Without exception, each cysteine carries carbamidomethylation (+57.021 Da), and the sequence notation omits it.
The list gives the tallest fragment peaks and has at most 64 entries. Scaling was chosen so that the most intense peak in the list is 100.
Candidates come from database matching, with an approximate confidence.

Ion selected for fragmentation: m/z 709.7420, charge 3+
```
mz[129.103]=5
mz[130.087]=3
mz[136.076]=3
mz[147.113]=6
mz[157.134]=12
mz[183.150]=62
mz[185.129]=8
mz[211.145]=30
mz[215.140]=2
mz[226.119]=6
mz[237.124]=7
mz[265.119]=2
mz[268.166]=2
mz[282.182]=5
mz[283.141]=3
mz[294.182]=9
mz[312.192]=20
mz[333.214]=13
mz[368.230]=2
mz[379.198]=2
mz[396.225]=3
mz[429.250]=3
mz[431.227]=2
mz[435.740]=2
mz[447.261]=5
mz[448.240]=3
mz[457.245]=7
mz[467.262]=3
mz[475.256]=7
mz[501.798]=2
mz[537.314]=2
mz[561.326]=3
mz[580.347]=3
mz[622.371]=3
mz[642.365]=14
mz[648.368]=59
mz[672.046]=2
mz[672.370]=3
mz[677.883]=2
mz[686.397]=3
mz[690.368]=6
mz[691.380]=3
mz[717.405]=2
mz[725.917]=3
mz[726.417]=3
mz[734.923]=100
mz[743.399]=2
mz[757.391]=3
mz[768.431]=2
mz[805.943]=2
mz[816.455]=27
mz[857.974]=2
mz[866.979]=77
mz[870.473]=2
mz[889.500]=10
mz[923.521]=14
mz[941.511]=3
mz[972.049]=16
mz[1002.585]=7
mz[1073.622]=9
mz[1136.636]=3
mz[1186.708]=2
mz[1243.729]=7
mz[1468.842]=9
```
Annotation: 147.11 y_1; 333.21 y_3; 448.24 y_4; 561.33 y_5; 690.37 y_6; 889.50 y_8; 1002.59 y_9; 501.80 y_9^2+; 1073.62 y_10; 537.31 y_10^2+; 1186.71 y_11; 1243.73 y_12; 622.37 y_12^2+; 686.40 y_13^2+; 1468.84 y_14; 734.92 y_14^2+; 816.46 y_15^2+; 866.98 y_16^2+; 923.52 y_17^2+; 972.05 y_18^2+; 648.37 y_18^3+; 672.05 y_19^3+; 185.13 b_2; 282.18 b_3; 941.51 b_9; 129.10 y_1-18; 130.09 y_1-17; 677.88 y_13-17^2+; 725.92 y_14-18^2+; 726.42 y_14-17^2+; 857.97 y_16-18^2+; 157.13 a_2; 183.15 int PI-28; 211.15 int PI; 215.14 int IT; 226.12 int PQ; 237.12 int TY-28; 265.12 int TY; 283.14 int PQG; 294.18 int PIT-18; 312.19 int PIT; 396.23 int PQGL; 467.26 int PQGLA; 475.26 int PITY; 580.35 int PQGLAL; 136.08 imm(Y)
Candidates:
1) LAPITYPQGLALAKEIDSVK, 0.99
Mods: none
Calculated mass: 2126.1987 Da
Mass error: +2.6 ppm
Explained intensity: 91%
Bond coverage: 17 of 19
Organism: Homo sapiens
Measured neutral mass: 2126.204 Da

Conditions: Sample from Homo sapiens. Protein cleavage by trypsin. Fragmentation was carried out by HCD.